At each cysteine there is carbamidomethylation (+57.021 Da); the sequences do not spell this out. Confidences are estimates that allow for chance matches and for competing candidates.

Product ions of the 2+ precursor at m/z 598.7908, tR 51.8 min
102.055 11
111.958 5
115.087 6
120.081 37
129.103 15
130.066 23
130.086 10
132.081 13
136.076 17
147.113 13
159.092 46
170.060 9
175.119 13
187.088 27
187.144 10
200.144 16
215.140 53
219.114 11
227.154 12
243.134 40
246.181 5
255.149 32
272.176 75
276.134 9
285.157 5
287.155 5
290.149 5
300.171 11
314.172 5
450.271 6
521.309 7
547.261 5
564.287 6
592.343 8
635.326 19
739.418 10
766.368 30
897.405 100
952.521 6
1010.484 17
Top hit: WIMMANQFR
Assignment confidence: 99%
Modifications: none; Elemental formula: C54H81N15O12S2; Precursor error: +3.3 ppm; Share of listed intensity explained: 49%; Bond coverage: 6 of 8; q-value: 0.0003; Neutral mass: 1195.567 Da; Order not shown by the fragments: N6-F8
Peak annotations:
- y1+, 175.119
- y4+, 564.287
- y5+, 635.326
- y6+, 766.368
- y7+, 897.405
- y8+, 1010.484
- b2+, 300.171
- y4-NH3+, 547.261
- a2+, 272.176
- internal QF, 276.134
- Imm-F, 120.081
- Imm-W, 159.092
Likely co-fragmented peptide: IEAAAFAAGFVK (2+, m/z 597.83): y1+ 147.113, b2+ 243.134, y2+ 246.181, b3+ 314.172, y4+ 450.271, y5+ 521.309, y6+ 592.343, y7+ 739.418, y10+ 952.521

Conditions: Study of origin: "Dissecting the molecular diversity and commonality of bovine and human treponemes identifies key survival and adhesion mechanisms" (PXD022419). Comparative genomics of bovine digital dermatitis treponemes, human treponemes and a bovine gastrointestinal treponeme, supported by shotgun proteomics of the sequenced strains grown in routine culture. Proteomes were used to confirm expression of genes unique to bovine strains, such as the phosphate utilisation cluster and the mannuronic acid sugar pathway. Conditions of this sample: organism: Treponema pedis; material: cell pellet. Enzymatic digestion was performed using trypsin. Mass spectrometer: Q Exactive.